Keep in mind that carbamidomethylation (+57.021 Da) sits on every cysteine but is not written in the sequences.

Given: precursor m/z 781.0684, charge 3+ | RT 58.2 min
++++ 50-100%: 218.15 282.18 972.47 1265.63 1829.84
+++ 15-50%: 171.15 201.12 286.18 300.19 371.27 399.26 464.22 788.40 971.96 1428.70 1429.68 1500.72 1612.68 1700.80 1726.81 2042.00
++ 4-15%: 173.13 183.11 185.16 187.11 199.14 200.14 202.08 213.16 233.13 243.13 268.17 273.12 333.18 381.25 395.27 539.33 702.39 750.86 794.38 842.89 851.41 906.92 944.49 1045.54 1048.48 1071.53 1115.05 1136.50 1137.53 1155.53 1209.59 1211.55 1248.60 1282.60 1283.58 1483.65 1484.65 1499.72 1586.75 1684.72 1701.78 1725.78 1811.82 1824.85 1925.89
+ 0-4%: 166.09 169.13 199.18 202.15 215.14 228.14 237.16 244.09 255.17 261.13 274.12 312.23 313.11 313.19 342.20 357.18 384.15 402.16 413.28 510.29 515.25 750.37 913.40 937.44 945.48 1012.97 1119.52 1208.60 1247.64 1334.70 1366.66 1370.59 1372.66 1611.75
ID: LSVVLENSAYGYTRPNIMDAK
Chance of being right: 99%
Calculated monoisotopic mass: 2340.1784 Da
Bond coverage: 16 of 20
From protein: Kinase (SMACR_01035, A0A8S8ZUU4)
Location: 136-156
Precursor neutral mass: 2340.183 Da
Order not shown by the fragments: L1-S2, P15-I17, A20-K21
Peak labels: 171.15 [internal VV-28], 173.13 [a2], 183.11 [b2-18], 185.16 [internal VL-28], 187.11 [internal SV], 199.14 [internal VV], 200.14 [y2-18], 201.12 [b2], 202.08 [internal NS], 213.16 [internal VL], 215.14 [internal LE-28], 218.15 [y2], 228.14 [internal NI], 243.13 [internal LE], 244.09 [internal EN], 268.17 [internal SVV-18], 273.12 [internal NSA], 282.18 [b3-18], 286.18 [internal SVV], 300.19 [b3], 312.23 [internal VVL], 333.18 [y3], 342.20 [internal VLE], 357.18 [internal LEN], 371.27 [a4], 381.25 [b4-18], 384.15 [internal YGY], 399.26 [b4], 402.16 [internal ENSA], 464.22 [y4], 750.37 [y13^2+], 788.40 [y7], 906.92 [y16-17^2+], 944.49 [y8], 971.96 [y17^2+], 1012.97 [y18-17^2+], 1045.54 [y9], 1208.60 [y10], 1248.60 [y11-17], 1265.63 [y11], 1428.70 [y12], 1499.72 [y13], 1586.75 [y14], 1700.80 [y15], 1811.82 [y16-18], 1829.84 [y16], 1925.89 [y17-17], 2042.00 [y18]

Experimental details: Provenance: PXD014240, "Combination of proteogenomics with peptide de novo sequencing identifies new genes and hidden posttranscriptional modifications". Organism(s): Sordaria macrospora. The proteins underwent trypsin digestion.